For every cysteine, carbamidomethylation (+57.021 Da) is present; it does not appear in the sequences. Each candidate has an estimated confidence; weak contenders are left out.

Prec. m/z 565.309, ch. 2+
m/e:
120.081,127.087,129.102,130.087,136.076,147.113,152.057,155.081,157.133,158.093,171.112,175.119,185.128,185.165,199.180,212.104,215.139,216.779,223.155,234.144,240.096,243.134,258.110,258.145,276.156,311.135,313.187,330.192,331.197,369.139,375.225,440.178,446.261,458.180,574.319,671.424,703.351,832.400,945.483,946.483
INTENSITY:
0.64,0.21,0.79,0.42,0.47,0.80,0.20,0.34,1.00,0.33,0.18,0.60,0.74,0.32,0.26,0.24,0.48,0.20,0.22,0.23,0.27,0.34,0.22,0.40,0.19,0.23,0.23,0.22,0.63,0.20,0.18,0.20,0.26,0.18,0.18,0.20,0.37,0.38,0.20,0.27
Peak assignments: 147.11 is y1 +K | 276.16 is y2 +E | 375.23 is y3 +V | 446.26 is y4 +A | 574.32 is y5 +Q | 703.35 is y6 +E | 832.40 is y7 +E | 945.48 is y8 +L | 185.13 is b2 +LA | 129.10 is y1-H2O | 130.09 is y1-NH3 | 258.15 is y2-H2O | 157.13 is a2
Peptide matches:
#1 LALEEQAVEK (confidence 99%)
PTMs: none; Calculated mass: 1128.6027 Da; Matched intensity: 42%; Backbone bonds with an ion: 8 of 9; Protein: Trigger factor (tig, B4EU52); Protein positions: 401-410; Precursor neutral mass: 1128.603 Da

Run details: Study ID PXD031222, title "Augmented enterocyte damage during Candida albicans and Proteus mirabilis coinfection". Species in the dataset: Candida albicans and Proteus mirabilis HI4320. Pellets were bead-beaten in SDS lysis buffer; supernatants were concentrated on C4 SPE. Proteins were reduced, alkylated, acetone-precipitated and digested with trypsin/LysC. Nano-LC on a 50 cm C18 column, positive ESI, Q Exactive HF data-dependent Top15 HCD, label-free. Sample details: strain: HI4320; medium: KBM cell culture medium; treatment: none (unconditioned medium); time: 5 h. Proteins were subjected to digestion with trypsin. The data come from Q Exactive HF.